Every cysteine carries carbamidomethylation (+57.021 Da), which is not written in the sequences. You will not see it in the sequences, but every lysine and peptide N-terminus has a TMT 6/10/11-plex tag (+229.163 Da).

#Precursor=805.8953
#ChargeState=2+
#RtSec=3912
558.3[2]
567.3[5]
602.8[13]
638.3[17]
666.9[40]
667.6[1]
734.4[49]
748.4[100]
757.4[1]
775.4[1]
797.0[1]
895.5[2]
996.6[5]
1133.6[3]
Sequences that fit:
* YQCTLTHAAGYP (99%)
Modifications: only the fixed ones
Elemental formula: C69[13C]4H108N17[15N]O21S
Share of listed intensity explained: 77%
Bond coverage: 7 of 11
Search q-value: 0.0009
Protein: Lymphocyte cytosolic protein 2 (LCP2, Q13094)
Precursor neutral mass: 1609.776 Da
Fragment matches: 567.3 is b7^2+, 602.8 is b8^2+, 638.3 is b9^2+, 666.9 is b10^2+, 748.4 is b11^2+, 895.5 is b5, 996.6 is b6, 1133.6 is b7

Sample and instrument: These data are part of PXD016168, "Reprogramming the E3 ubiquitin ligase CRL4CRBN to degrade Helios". Taxon: Homo sapiens. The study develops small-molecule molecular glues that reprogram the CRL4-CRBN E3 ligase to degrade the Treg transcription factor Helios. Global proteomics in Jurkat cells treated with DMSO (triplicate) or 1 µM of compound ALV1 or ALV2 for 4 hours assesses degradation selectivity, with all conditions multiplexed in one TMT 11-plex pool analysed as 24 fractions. Sample conditions: run type: fraction series; strain: Jurkat; material: cells; health: T-cell acute lymphoblastic leukemia cell line; time: 4 hours; tmt channels: vehicle (DMSO) x3, ALV1 1 µM, ALV2 1 µM; fraction: 22. The digest was prepared with trypsin. The peptide ions were fragmented by CID; the mass spectrometer was Orbitrap Fusion Lumos. Fragment tolerance: 0.5 m/z.